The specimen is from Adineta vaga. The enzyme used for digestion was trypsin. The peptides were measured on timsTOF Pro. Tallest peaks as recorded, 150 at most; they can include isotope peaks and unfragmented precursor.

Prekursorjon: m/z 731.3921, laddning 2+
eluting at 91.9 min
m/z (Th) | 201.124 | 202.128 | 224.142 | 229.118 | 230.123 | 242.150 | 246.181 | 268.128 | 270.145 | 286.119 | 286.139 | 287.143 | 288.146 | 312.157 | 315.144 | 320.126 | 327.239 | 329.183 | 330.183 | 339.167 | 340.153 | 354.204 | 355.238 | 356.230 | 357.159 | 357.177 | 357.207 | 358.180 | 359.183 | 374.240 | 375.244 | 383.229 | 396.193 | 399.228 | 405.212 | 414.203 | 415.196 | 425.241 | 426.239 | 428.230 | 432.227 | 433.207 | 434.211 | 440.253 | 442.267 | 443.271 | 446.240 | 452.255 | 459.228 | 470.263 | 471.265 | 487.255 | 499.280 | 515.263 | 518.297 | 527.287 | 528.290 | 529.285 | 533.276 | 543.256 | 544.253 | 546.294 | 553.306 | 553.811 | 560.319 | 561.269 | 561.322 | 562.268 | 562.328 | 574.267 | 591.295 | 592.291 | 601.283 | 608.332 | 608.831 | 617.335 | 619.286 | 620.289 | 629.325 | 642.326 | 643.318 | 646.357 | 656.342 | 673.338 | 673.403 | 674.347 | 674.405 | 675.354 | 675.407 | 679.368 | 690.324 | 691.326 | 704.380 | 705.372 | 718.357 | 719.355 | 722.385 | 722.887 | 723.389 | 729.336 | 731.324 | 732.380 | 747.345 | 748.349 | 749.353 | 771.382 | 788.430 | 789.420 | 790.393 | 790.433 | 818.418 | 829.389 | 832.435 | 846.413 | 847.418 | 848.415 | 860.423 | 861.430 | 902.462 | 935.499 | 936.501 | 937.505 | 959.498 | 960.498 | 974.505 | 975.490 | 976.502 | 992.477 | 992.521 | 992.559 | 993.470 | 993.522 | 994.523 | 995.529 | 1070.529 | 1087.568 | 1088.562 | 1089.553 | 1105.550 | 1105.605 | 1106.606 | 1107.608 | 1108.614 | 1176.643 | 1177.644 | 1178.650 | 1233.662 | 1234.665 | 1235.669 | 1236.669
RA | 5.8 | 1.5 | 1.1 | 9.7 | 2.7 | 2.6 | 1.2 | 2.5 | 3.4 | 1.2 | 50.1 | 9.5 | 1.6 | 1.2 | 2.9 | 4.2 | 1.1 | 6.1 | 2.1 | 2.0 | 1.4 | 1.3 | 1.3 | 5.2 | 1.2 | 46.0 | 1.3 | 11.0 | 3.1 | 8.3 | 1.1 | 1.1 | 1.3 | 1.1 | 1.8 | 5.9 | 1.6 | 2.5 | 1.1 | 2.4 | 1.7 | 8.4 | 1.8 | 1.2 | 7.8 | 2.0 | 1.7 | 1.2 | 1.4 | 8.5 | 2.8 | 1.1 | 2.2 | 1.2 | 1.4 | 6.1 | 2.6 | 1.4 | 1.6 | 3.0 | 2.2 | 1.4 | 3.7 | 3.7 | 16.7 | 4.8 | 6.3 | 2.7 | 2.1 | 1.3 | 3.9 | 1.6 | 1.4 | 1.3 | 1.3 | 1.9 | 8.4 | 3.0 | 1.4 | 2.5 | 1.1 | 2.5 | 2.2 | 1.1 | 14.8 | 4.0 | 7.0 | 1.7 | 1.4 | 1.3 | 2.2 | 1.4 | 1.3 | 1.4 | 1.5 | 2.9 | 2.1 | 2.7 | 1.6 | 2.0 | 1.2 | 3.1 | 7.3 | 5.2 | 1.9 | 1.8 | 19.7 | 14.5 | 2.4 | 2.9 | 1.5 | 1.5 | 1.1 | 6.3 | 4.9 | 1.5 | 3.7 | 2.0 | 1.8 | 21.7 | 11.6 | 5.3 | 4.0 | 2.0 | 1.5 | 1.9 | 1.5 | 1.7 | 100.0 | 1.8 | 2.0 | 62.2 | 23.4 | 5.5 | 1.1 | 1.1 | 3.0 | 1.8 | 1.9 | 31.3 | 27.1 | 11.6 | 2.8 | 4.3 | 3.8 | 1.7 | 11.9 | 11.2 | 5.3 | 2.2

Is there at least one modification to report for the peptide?
No modifications to list.

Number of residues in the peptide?
13 amino acid residues.

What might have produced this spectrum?
  DIGAIGFDLWQVK, 0.99

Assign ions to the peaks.
246.181  y2
374.240  y3
560.319  y4
673.403  y5
788.430  y6
935.499  y7
992.521  y8
1105.605  y9
553.306  y9++
1176.643  y10
1233.662  y11
617.335  y11++
229.118  b2
286.139  b3
357.177  b4
470.263  b5
527.287  b6
674.347  b7
902.462  b9
356.230  y3-H2O
974.505  y8-H2O
975.490  y8-NH3
608.332  y11-H2O++
268.128  b3-H2O
339.167  b4-H2O
452.255  b5-H2O
656.342  b7-H2O
1070.529  b10-H2O
201.124  a2
329.183  a4
442.267  a5
646.357  a7
722.385  precursor-H2O++
242.150  internal IGA
315.144  internal WQ
320.126  internal GFD
415.196  internal DLW
428.230  internal LWQ
433.207  internal IGFD
543.256  internal DLWQ
562.268  internal FDLW
202.128  a2 isotope
230.123  b2 isotope
287.143  b3 isotope
288.146  b3 2nd isotope
330.183  a4 isotope
358.180  b4 isotope
359.183  b4 2nd isotope
375.244  y3 isotope
434.211  internal IGFD isotope
443.271  a5 isotope
471.265  b5 isotope
528.290  b6 isotope
553.811  y9++ isotope
561.322  y4 isotope
562.328  y4 2nd isotope
608.831  y11-H2O++ isotope
674.405  y5 isotope
675.354  b7 isotope
675.407  y5 2nd isotope
722.887  precursor-H2O++ isotope
723.389  precursor-H2O++ 2nd isotope
936.501  y7 isotope
937.505  y7 2nd isotope
976.502  y8-NH3 isotope
993.522  y8 isotope
994.523  y8 2nd isotope
995.529  y8 3rd isotope
1106.606  y9 isotope
1107.608  y9 2nd isotope
1108.614  y9 3rd isotope
1177.644  y10 isotope
1178.650  y10 2nd isotope
1234.665  y11 isotope
1235.669  y11 2nd isotope
1236.669  y11 3rd isotope

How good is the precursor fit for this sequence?
Expected m/z 731.3905; deviation +2.2 ppm.

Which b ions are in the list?
b2, b3, b4, b5, b6, b7 and b9.

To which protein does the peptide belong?
Calreticulin (XAT740_LOCUS58979, A0A816GCT8, Adineta ricciae), residues 309 to 321 (other genes whose proteins hold it: 1).

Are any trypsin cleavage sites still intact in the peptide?
Zero.